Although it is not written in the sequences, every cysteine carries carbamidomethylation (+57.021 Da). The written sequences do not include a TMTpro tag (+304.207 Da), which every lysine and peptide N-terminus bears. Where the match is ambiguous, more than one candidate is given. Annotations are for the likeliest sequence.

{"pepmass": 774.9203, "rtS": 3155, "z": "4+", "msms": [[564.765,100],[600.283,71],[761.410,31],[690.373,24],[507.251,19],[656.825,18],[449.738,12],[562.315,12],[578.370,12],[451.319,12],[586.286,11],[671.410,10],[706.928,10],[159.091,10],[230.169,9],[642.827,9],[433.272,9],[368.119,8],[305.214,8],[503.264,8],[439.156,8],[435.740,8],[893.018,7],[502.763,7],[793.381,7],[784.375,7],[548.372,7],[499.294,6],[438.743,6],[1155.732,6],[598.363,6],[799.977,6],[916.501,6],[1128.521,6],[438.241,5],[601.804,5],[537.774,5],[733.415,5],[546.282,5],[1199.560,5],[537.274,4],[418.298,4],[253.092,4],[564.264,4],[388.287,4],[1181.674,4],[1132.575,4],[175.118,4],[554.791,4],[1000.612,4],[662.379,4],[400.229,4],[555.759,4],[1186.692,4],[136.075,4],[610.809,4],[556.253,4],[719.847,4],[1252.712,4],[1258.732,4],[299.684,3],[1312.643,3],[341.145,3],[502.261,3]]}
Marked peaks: 451.319 = y1, 1155.732 = y5, 578.370 = y5++, 671.410 = y6++, 706.928 = y7++, 799.977 = y9++, 893.018 = y10++, 433.272 = b1, 562.315 = b2, 690.373 = b3, 761.410 = b4, 449.738 = b5++, 507.251 = b6++, 1128.521 = b7, 564.765 = b7++, 1199.560 = b8, 600.283 = b8++, 1312.643 = b9, 656.825 = b9++, 793.381 = b11++, 555.759 = b7-H2O++, 556.253 = b7-NH3++, 784.375 = b11-H2O++, 662.379 = a3, 733.415 = a4, 253.092 = int. HD, 368.119 = int. HDD, 439.156 = int. AHDD, 159.091 = imm. W, 305.214 = tag ion
First choice: QEQAHDDAIWSVAWGTNKK - near certain
PTMs: only the fixed ones; Chemical formula: C120[13C]21H217N31[15N]6O40; Monoisotopic mass: 3095.6610 Da; Intensity explained: 71%; Backbone bonds with an ion: 15 of 18; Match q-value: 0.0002; Taxon: Homo sapiens

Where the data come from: Sample from Homo sapiens. Digested with trypsin. Mass spectrometer: Orbitrap Fusion Lumos. Fragmentation method: HCD.